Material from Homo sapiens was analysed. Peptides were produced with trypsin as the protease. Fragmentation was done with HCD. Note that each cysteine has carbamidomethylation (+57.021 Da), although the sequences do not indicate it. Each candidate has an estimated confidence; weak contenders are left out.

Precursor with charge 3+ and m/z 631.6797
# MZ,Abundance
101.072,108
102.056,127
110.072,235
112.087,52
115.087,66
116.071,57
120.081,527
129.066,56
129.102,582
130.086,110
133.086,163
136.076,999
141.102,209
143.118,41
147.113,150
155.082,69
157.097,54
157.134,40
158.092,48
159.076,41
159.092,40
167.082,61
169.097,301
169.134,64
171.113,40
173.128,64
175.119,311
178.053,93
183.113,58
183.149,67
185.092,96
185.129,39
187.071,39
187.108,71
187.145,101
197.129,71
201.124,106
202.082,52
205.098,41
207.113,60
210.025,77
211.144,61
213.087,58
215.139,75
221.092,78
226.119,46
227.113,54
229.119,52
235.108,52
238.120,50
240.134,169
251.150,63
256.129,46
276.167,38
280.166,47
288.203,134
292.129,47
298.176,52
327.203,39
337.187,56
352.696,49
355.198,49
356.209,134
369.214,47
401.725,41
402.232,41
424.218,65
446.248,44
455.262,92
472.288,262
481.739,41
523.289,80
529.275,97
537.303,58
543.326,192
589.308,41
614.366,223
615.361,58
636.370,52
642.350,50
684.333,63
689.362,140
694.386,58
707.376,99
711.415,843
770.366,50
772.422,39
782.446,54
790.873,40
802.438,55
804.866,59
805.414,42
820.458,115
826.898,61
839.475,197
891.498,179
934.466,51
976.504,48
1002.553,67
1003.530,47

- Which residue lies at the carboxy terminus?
  R = arginine.

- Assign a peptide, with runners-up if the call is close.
  VPSAPAPSLAYGAPAAPLSR [99%]

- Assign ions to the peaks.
    101.07 internal GA-CO
  112.09 immonium R-NH3
  129.07 internal GA
  136.08 immonium Y
  141.10 internal AP-CO
  157.10 internal PS-CO
  157.13 internal LA-CO
  158.09 y1-NH3
  159.08 internal SA
  167.08 internal PS-H2O
  169.10 internal AP
  169.13 a2
  173.13 internal SL-CO
  175.12 y1
  183.11 internal SL-H2O
  183.15 internal PL-CO
  185.09 internal PS
  185.13 internal LA
  197.13 b2
  201.12 internal SL
  207.11 internal AY-CO
  211.14 internal PL
  221.09 internal YG
  226.12 internal GAP
  235.11 internal AY
  238.12 internal PSA-H2O
  240.13 internal APA
  256.13 internal PSA
  280.17 internal PSL-H2O
  292.13 internal AYG
  298.18 internal PSL
  327.20 a4
  337.19 b4-H2O
  355.20 b4
  356.21 y7^2
  369.21 internal APSL
  424.22 internal PSAPA
  455.26 y4-NH3
  472.29 y4
  523.29 b6
  537.30 internal PAPSLA
  543.33 y5
  614.37 y6
  689.36 b8-H2O
  694.39 y7-NH3
  707.38 b8
  711.42 y7
  782.45 y8
  820.46 b9
  839.48 y9
  891.50 b10

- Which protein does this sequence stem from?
  Protein capicua homolog (CIC, Q96RK0), residues 1556 to 1575.

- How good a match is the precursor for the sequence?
  Error +0.9 ppm vs. calculated m/z 631.6791.

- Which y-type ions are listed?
  y1, y4, y5, y6, y7, y8 and y9.

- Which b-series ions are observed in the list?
  b2, b4, b6, b8, b9 and b10.